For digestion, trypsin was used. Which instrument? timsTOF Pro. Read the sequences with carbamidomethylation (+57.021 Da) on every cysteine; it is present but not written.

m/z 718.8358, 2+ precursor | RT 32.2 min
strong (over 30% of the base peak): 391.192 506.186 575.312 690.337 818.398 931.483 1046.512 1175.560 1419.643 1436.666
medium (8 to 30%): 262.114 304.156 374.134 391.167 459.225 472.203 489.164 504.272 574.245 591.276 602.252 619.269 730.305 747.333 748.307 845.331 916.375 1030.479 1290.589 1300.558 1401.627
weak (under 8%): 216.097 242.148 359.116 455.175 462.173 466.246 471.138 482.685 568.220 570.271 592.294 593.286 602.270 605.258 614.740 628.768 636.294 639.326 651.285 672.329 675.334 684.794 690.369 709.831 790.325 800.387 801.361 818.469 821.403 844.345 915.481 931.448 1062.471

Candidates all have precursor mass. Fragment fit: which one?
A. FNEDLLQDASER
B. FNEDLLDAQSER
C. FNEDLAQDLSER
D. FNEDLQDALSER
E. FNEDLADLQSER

Option: D; peptide: FNEDLQDALSER.

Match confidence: 99%
Annotated peaks:
- 304.156: y2 +ER
- 391.192: y3 +S
- 504.272: y4 +L
- 575.312: y5 +A
- 690.337: y6 +D
- 818.398: y7 +Q
- 931.483: y8 +L
- 466.246: y8^2+
- 1046.512: y9 +D
- 1175.560: y10 +E
- 262.114: b2 +FN
- 391.167: b3 +E
- 506.186: b4 +D
- 619.269: b5 +L
- 747.333: b6 +Q
- 672.329: y6-H2O
- 800.387: y7-H2O
- 801.361: y7-NH3
- 636.294: y11-H2O^2+
- 374.134: b3-NH3
- 489.164: b4-NH3
- 602.252: b5-NH3
- 730.305: b6-NH3
- 844.345: b7-H2O
- 845.331: b7-NH3
- 916.375: b8-NH3
- 591.276: a5
- 709.831: precursor-H2O^2+
- 1436.666: precursor
- 242.148: int(LQ)
- 359.116: int(NED)
- 472.203: int(NEDL)